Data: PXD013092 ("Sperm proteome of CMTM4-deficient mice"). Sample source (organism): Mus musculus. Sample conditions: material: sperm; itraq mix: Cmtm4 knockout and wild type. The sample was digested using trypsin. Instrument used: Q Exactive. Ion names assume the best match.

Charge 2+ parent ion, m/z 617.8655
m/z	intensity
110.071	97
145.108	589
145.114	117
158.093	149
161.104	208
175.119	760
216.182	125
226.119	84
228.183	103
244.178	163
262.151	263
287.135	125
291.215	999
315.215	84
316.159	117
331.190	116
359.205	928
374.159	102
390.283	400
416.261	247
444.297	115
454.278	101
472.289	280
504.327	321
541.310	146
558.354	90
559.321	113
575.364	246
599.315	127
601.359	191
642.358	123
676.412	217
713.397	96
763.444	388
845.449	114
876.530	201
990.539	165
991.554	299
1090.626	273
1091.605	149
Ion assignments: 291.215 [y1], 390.283 [y2], 504.327 [y3], 575.364 [y4], 676.412 [y5], 763.444 [y6], 876.530 [y7], 991.554 [y8], 244.178 [b1], 359.205 [b2], 472.289 [b3], 559.321 [b4], 845.449 [b7], 454.278 [b3-H2O], 541.310 [b4-H2O], 642.358 [b5-H2O], 713.397 [b6-H2O], 216.182 [a1], 444.297 [a3], 287.135 [internal TAN], 145.108 [intact tag]
Sequence: (itraq4)-VDLSTANVK(itraq4)
Reliability: 0.99
Theoretical neutral mass: 1233.7172 Da
Precursor error: -0.6 ppm
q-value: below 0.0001
From protein: Small ribosomal subunit protein mS31 (Mrps31, Q61733)
Precursor neutral mass: 1233.716 Da